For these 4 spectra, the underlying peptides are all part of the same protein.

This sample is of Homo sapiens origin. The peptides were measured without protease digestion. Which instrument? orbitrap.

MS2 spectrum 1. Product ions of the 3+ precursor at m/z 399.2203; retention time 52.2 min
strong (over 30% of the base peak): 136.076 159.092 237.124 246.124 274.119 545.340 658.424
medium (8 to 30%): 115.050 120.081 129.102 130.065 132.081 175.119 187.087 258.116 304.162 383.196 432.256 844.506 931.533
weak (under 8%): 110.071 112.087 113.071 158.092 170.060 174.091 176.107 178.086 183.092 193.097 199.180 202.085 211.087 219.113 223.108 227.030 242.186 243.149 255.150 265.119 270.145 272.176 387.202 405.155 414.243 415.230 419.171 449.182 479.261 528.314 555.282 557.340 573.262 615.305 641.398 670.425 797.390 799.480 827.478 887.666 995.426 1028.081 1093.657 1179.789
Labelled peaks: 175.119: y1 | 304.162: y2 | 432.256: y3 | 545.340: y4 | 658.424: y5 | 844.506: y6 | 931.533: y7 | 265.119: b2 | 158.092: y1-NH3 | 414.243: y3-H2O | 415.230: y3-NH3 | 528.314: y4-NH3 | 641.398: y5-NH3 | 827.478: y6-NH3 | 237.124: a2 | 242.186: internal LK | 246.124: internal SW-CO | 274.119: internal SW | 387.202: internal SWL | 112.087: R-NH3 immonium | 136.076: Y immonium | 159.092: W immonium
Best match: TYSWLLKER, probability 99%

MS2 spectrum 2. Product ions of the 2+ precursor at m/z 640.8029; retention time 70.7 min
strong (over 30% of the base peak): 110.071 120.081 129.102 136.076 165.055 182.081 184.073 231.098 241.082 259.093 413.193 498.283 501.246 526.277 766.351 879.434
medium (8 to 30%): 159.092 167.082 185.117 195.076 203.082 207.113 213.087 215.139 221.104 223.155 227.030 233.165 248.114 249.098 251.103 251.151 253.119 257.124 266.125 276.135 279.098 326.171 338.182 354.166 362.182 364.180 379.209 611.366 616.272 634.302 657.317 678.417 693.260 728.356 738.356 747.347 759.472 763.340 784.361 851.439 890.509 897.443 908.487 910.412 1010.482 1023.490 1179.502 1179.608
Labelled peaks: 182.081: y1 | 253.119: y2 | 634.302: y5 | 259.093: b2 | 784.361: b6 | 897.443: b7 | 241.082: b2-H2O | 354.166: b3-H2O | 766.351: b6-H2O | 879.434: b7-H2O | 1010.482: b8-H2O | 231.098: a2 | 223.155: internal HL-CO | 251.151: internal HL | 266.125: internal QH | 276.135: internal FQ | 379.209: internal QHL | 413.193: internal FQH | 526.277: internal IFQH | 110.071: H immonium | 120.081: F immonium | 136.076: Y immonium
Best match: EEIFQHLMAY, probability 99%

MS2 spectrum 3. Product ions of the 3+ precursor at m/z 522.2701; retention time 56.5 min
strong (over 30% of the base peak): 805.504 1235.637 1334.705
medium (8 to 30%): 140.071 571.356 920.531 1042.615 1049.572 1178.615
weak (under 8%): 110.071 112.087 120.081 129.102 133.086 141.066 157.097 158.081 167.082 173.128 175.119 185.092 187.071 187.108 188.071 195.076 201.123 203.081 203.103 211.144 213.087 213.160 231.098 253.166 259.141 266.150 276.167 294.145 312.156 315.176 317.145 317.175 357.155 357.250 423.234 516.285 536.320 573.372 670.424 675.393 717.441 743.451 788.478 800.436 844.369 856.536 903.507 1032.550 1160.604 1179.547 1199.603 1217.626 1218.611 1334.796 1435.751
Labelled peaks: 175.119: y1 | 276.167: y2 | 423.234: y3 | 536.320: y4 | 805.504: y6 | 920.531: y7 | 1049.572: y8 | 1178.615: y9 | 1235.637: y10 | 1334.705: y11 | 1435.751: y12 | 231.098: b2 | 259.141: y2-NH3 | 675.393: y5-NH3 | 788.478: y6-NH3 | 903.507: y7-NH3 | 1032.550: y8-NH3 | 516.285: y8-H2O++ | 1160.604: y9-H2O | 1217.626: y10-H2O | 1218.611: y10-NH3 | 213.087: b2-H2O | 312.156: b3-H2O | 203.103: a2 | 129.102: internal VG-CO | 157.097: internal VG | 173.128: internal TV-CO | 187.071: internal GE | 201.123: internal TV | 112.087: R-NH3 immonium | 120.081: F immonium
Best match: ETVGEEDIRLFTR, probability 99%

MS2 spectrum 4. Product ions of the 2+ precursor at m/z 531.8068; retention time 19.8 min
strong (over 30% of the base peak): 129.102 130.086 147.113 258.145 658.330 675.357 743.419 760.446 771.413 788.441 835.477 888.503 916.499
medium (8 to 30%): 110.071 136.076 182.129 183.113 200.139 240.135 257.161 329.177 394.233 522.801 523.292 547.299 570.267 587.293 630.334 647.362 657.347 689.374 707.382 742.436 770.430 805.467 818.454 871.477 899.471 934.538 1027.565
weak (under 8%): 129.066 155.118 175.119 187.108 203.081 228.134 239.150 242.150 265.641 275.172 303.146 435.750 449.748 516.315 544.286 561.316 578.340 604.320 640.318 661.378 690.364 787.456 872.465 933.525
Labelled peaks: 147.113: y1 | 275.172: y2 | 516.315: y5 | 835.477: y7 | 934.538: y8 | 228.134: b2 | 547.299: b4 | 604.320: b5 | 675.357: b6 | 788.441: b7 | 916.499: b8 | 129.102: y1-H2O | 130.086: y1-NH3 | 257.161: y2-H2O | 258.145: y2-NH3 | 818.454: y7-NH3 | 265.641: b4-NH3++ | 587.293: b5-NH3 | 657.347: b6-H2O | 658.330: b6-NH3 | 329.177: b6-H2O++ | 770.430: b7-H2O | 771.413: b7-NH3 | 899.471: b8-NH3 | 449.748: b8-H2O++ | 200.139: a2 | 647.362: a6 | 760.446: a7 | 888.503: a8 | 522.801: parent-H2O++ | 523.292: parent-NH3++ | 129.066: internal GA | 242.150: internal LQ | 136.076: Y immonium
Best match: QVYRGALQK, probability 99%

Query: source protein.
Interferon-induced GTP-binding protein Mx1 (MX1, P20591).

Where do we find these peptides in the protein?
ETVGEEDIRLFTR (394-406), QVYRGALQK (536-544), EEIFQHLMAY (575-584), TYSWLLKER (625-633).

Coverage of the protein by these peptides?
6%, that is 41 of 662 residues.